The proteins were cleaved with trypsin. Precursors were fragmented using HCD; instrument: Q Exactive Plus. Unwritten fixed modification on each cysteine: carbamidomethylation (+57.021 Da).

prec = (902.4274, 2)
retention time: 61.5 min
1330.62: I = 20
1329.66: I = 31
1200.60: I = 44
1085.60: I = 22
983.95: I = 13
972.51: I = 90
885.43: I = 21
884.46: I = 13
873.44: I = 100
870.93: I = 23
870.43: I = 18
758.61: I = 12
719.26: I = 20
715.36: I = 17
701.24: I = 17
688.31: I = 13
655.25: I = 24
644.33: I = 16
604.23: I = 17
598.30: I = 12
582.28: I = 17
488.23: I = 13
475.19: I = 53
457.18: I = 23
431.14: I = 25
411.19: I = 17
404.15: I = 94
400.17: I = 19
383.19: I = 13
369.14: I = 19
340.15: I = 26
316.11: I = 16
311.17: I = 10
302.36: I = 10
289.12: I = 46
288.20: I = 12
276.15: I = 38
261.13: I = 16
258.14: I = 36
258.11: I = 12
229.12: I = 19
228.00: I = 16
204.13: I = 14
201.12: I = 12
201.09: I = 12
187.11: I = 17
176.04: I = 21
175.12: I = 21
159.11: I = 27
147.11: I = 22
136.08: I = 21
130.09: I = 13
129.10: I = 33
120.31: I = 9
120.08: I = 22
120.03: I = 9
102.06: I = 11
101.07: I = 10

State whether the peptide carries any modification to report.
Yes, report formylation on the N-terminus and oxidation on M1.

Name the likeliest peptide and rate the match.
1. (+27.99)-M(+15.99)LDAEDIVGTARPDEK | 90%

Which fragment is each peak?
[(147.11, "y1"), (276.15, "y2"), (488.23, "y4"), (644.33, "y5"), (715.36, "y6"), (873.44, "y8"), (972.51, "y9"), (1085.60, "y10"), (1200.60, "y11"), (1329.66, "y12"), (176.04, "b1"), (289.12, "b2"), (404.15, "b3"), (475.19, "b4"), (604.23, "b5"), (719.26, "b6"), (129.10, "y1-H2O"), (130.09, "y1-NH3"), (258.14, "y2-H2O"), (340.15, "b3-CH4SO"), (411.19, "b4-CH4SO"), (457.18, "b4-H2O"), (655.25, "b6-CH4SO"), (701.24, "b6-H2O"), (261.13, "a2"), (201.09, "internal AE"), (201.12, "internal LD-CO"), (229.12, "internal LD"), (316.11, "internal DAE"), (431.14, "internal DAED"), (102.06, "Imm-E")]

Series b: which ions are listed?
b1, b2, b3, b4, b5 and b6.

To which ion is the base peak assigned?
The peak at m/z 873.44 is the ion y8, which here means the last 8 residues (GTARPDEK), charge 1+.